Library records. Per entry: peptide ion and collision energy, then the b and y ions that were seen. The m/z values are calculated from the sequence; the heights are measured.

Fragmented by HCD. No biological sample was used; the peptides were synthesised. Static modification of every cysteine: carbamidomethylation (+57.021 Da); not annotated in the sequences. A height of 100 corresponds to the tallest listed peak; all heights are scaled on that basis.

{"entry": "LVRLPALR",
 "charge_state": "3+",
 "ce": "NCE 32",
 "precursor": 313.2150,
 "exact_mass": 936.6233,
 "Mz": [175.119, 185.134, 213.160, 228.650, 288.203, 359.240, 363.243, 369.261, 412.777, 456.293, 482.345, 569.377, 650.435],
 "I": [66, 8, 2, 7, 19, 35, 30, 50, 100, 64, 12, 31, 11],
 "ann": ["y1", "b3(2+)", "b2", "y4(2+)", "y2", "y3", "y6(2+)", "b3", "y7(2+)", "y4", "b4", "y5", "b6"]}

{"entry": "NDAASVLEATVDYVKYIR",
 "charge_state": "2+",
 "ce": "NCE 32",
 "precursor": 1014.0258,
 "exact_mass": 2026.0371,
 "Mz": [175.119, 230.077, 288.203, 301.114, 372.151, 451.266, 459.183, 558.252, 579.361, 671.336, 678.430, 678.862, 735.404, 800.378, 828.454, 841.493, 863.972, 871.416, 899.491, 956.520, 1055.588, 1156.636, 1227.673, 1356.716, 1469.800, 1568.868, 1655.900, 1726.937],
 "I": [31, 46, 8, 72, 34, 16, 17, 15, 17, 16, 7, 5, 7, 7, 6, 40, 8, 8, 6, 38, 23, 47, 67, 79, 100, 18, 31, 12],
 "ann": ["y1", "b2", "y2", "b3", "b4", "y3", "b5", "b6", "y4", "b7", "y5", "y11(2+)", "y12(2+)", "b8", "y14(2+)", "y6", "y15(2+)", "b9", "y16(2+)", "y7", "y8", "y9", "y10", "y11", "y12", "y13", "y14", "y15"]}

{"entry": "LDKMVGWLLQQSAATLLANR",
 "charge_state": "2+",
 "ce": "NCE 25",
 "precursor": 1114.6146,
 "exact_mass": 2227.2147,
 "Mz": [175.119, 289.162, 360.199, 473.283, 488.254, 586.367, 587.322, 644.344, 687.415, 830.423, 916.521, 943.507, 1000.559, 1044.580, 1056.591, 1172.638, 1184.650, 1285.722, 1312.708, 1398.806, 1470.777, 1541.814, 1641.907, 1740.976],
 "I": [30, 17, 50, 53, 33, 27, 65, 18, 32, 45, 40, 52, 57, 60, 55, 65, 32, 75, 28, 52, 18, 25, 100, 20],
 "ann": ["y1", "y2", "y3", "y4", "b4", "y5", "b5", "b6", "y6", "b7", "y9", "b8", "y18(2+)", "y10", "b9", "y11", "b10", "y12", "b11", "y13", "b13", "b14", "y15", "y16"]}